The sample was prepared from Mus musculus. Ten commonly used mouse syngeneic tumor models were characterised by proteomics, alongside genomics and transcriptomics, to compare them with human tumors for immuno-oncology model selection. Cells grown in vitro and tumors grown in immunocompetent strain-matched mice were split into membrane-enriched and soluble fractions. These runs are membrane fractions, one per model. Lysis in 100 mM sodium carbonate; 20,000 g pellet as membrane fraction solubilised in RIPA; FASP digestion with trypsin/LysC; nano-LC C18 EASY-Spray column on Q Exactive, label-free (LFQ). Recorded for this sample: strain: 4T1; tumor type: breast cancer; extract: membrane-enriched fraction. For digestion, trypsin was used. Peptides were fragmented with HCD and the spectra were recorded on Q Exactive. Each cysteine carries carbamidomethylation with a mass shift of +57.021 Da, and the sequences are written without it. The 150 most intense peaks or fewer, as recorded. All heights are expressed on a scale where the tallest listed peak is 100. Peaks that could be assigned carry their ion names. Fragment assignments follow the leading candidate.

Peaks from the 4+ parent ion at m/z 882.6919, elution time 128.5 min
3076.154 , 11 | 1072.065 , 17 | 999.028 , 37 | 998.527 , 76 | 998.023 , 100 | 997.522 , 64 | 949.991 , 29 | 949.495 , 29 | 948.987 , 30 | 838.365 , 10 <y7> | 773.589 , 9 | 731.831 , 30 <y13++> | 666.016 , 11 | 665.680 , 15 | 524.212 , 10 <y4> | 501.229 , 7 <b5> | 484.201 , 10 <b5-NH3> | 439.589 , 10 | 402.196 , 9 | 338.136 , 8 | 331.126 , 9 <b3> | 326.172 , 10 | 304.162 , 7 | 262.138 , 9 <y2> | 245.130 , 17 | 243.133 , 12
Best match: SENVAVLVDEPLIHATTYIPLDNANSNLMMDK - low
Precursor neutral mass: 3526.738 Da